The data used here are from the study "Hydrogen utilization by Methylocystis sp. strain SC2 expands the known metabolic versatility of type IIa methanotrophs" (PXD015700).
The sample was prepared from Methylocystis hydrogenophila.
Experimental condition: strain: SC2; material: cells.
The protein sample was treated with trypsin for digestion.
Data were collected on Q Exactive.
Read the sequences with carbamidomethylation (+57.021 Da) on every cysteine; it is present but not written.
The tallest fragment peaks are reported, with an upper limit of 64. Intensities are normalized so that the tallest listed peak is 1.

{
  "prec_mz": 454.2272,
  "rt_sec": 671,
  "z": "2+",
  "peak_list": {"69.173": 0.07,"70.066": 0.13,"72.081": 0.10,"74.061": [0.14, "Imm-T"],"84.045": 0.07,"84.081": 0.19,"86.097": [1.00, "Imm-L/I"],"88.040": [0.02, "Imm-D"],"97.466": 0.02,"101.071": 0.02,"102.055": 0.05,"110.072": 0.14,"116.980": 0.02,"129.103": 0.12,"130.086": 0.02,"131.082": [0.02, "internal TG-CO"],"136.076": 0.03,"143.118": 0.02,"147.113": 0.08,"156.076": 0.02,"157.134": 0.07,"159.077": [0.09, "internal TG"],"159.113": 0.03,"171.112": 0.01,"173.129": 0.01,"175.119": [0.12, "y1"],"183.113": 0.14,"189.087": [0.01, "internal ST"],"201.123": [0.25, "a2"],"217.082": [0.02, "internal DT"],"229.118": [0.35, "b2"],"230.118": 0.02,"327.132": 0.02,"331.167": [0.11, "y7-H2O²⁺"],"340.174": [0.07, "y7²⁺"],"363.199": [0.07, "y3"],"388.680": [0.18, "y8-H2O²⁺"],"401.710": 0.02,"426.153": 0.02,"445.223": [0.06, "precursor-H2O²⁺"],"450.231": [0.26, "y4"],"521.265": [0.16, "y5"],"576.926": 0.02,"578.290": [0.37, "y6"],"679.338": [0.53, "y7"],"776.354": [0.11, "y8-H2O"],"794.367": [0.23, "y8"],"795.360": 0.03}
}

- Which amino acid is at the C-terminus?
  Arginine, symbol R.

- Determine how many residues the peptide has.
  It contains 9 residues.

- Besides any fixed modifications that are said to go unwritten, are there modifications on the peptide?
  No, nothing to report.

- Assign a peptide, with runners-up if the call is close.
  LDTGASTSR - 85%

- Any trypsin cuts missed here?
  No.

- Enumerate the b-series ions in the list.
  b2.